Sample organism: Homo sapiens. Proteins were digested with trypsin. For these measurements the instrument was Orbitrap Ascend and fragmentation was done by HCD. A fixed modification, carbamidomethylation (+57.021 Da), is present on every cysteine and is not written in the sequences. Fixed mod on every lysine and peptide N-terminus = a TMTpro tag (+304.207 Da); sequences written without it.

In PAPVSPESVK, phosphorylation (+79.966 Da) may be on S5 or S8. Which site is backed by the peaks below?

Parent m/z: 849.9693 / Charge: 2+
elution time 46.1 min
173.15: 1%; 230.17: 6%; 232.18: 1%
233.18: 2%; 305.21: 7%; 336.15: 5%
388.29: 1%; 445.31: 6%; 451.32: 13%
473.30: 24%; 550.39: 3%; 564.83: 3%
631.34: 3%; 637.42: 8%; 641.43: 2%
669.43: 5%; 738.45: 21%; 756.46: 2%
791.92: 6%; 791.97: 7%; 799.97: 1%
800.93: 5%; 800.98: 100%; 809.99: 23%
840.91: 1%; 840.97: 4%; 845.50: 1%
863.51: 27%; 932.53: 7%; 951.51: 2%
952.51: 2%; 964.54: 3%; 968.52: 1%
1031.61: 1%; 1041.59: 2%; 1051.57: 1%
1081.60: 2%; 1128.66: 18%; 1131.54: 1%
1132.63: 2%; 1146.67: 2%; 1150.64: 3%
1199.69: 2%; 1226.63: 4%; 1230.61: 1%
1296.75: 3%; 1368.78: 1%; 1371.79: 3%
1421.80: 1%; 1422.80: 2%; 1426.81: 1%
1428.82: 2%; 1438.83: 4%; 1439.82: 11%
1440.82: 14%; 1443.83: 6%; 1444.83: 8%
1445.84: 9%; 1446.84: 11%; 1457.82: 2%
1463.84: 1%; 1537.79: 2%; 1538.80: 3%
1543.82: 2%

S5 accounts for y(3) at 637.42 and y(5) at 863.51, which S8 cannot do. Assigned site S5: PAPVS(ph)PESVK.

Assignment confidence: 99%
Ion assignments: intact tag 305.21, a(2) 445.31, y(1) 451.32, b(2) 473.30, y(2) 550.39, y(8)-H3PO4(2+) 564.83, y(3) 637.42, a(4) 641.43, b(4) 669.43, b(5)-H3PO4 738.45, precursor-H3PO4(2+) 800.98, precursor-H2O(2+) 840.97, y(5)-H2O 845.50, y(5) 863.51, y(6)-H3PO4 932.53, b(7)-H3PO4 964.54, y(7)-H3PO4 1031.61, b(8)-H3PO4 1051.57, y(8)-H3PO4 1128.66, b(8)-H2O 1131.54, b(9)-H3PO4 1150.64, y(9)-H3PO4 1199.69, y(8) 1226.63, b(9)-H2O 1230.61